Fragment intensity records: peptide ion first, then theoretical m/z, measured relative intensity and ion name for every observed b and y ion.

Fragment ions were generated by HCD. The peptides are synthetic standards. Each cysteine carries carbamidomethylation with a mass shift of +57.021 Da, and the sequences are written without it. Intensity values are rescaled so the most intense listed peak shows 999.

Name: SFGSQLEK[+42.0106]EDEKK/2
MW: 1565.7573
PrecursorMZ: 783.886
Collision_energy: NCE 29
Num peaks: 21
147.113 330 y1
235.108 330 b2
275.208 160 y2
292.129 180 b3
379.161 50 b4
404.250 170 y3
507.220 110 b5
519.277 180 y4
594.809 120 y9^2+
620.304 60 b6
638.325 280 y10^2+
648.320 220 y5
666.836 999 y11^2+
740.370 190 y12^2+
818.425 370 y6
947.468 589 y7
1060.552 669 y8
1163.521 40 b10
1188.611 160 y9
1275.643 110 y10
1332.664 470 y11

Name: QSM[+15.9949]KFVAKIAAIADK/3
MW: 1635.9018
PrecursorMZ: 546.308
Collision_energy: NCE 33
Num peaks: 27
147.113 549 y1
216.098 40 b2
262.140 330 y2
319.652 10 b5^2+
333.177 390 y3
351.213 60 y7^2+
363.133 30 b3
415.261 150 y8^2+
446.261 210 y4
468.752 30 b8^2+
500.314 50 y10^2+
517.298 480 y5
560.813 20 b10^2+
573.848 100 y11^2+
588.335 999 y6
596.331 20 b11^2+
637.895 60 y12^2+
638.297 20 b5
701.419 679 y7
711.413 90 y13^2+
745.905 40 b14^2+
754.929 60 y14^2+
808.402 90 b7
829.514 150 y8
900.551 110 y9
999.620 30 y10
1146.688 30 y11

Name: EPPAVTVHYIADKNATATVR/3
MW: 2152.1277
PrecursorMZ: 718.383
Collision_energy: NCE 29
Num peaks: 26
175.119 40 y1
227.103 100 b2
430.751 90 y8^2+
446.272 80 y4
488.265 40 y9^2+
523.783 60 y10^2+
547.320 140 y5
554.295 60 b10^2+
580.325 40 y11^2+
618.357 160 y6
661.857 110 y12^2+
730.386 330 y13^2+
732.400 340 y7
768.396 50 b14^2+
779.920 130 y14^2+
830.444 879 y15^2+
831.436 220 b8
860.495 100 y8
879.979 240 y16^2+
915.497 160 y17^2+
964.023 999 y18^2+
975.522 100 y9
1046.559 130 y10
1159.643 110 y11
1322.706 80 y12
1459.765 50 y13

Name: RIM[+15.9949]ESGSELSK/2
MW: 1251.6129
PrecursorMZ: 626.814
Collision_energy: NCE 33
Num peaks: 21
147.113 406 y1
234.145 874 y2
270.192 10 b2
345.666 10 b6^2+
347.229 219 y3
389.182 21 b7^2+
417.228 31 b3
453.703 21 b8^2+
476.271 31 y4
546.270 52 b4
553.761 42 b10^2+
563.304 10 y5
620.325 21 y6
633.302 42 b5
690.324 125 b6
707.357 52 y7
777.356 156 b7
836.400 10 y8
906.399 999 b8
1019.483 302 b9
1106.515 135 b10

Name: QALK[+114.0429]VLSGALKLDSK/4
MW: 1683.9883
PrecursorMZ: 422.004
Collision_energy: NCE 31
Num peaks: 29
147.113 170 y1
200.103 70 b2
234.145 969 y2
235.150 110 y6^3+
278.166 30 b4^2+
295.679 20 y5^2+
306.847 10 y9^3+
313.187 80 b3
349.172 100 y3
352.221 60 y6^2+
377.564 10 y11^3+
387.740 90 y7^2+
416.250 300 y8^2+
458.277 20 y12^3+
459.766 999 y9^2+
462.256 210 y4
495.971 20 y13^3+
516.308 460 y10^2+
519.651 10 y14^3+
555.325 40 b4
565.843 130 y11^2+
590.351 270 y5
654.393 30 b5
686.912 20 y12^2+
703.435 170 y6
774.472 80 y7
831.493 170 y8
918.525 220 y9
1031.609 20 y10

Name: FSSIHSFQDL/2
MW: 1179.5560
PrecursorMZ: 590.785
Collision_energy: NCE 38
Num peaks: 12
132.102 999 y1
235.108 450 b2
247.129 639 y2
322.140 100 b3
375.187 70 y3
572.283 410 b5
659.315 410 b6
746.347 180 y6
806.383 110 b7
946.463 40 y8
1033.495 60 y9
1049.469 90 b9

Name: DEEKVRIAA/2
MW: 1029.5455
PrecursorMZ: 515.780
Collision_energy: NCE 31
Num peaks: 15
161.092 150 y2
245.077 729 b2
329.224 120 y6^2+
374.119 110 b3
379.196 370 b6^2+
393.745 270 y7^2+
430.277 470 y4
435.738 180 b7^2+
458.267 190 y8^2+
471.256 260 b8^2+
529.346 999 y5
601.283 100 b5
657.441 859 y6
757.384 120 b6
786.483 809 y7

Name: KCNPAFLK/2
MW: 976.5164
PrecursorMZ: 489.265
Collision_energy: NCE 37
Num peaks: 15
147.113 999 y1
250.618 82 b4^2+
260.197 408 y2
286.136 20 b5^2+
289.133 122 b2
403.176 367 b3
407.265 265 y3
478.302 82 y4
500.229 41 b4
571.266 306 b5
575.355 632 y5
689.398 245 y6
718.334 306 b6
831.418 61 b7
849.429 448 y7

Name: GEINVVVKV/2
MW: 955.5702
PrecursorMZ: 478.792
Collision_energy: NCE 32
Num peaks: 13
118.086 100 y1
187.071 589 b2
246.181 999 y2
300.155 100 b3
345.250 430 y3
385.760 20 y7^2+
414.198 60 b4
444.318 440 y4
513.267 130 b5
543.386 300 y5
612.335 70 b6
657.429 669 y6
770.513 380 y7

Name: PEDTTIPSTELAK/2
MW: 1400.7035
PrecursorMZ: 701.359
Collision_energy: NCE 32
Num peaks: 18
147.113 80 y1
218.150 70 y2
227.103 290 b2
331.234 80 y3
342.130 370 b3
373.208 10 y7^2+
443.177 120 b4
460.277 40 y4
544.225 120 b5
561.324 30 y5
648.356 30 y6
657.309 70 b6
745.409 999 y7
858.493 130 y8
959.541 110 y9
1060.589 70 y10
1175.615 170 y11
1304.658 80 y12

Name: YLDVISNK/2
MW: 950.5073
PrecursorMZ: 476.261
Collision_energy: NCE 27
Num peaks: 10
147.113 21 y1
261.156 62 y2
277.155 250 b2
348.188 208 y3
392.182 156 b3
461.272 198 y4
491.250 31 b4
560.340 146 y5
675.367 999 y6
788.451 187 y7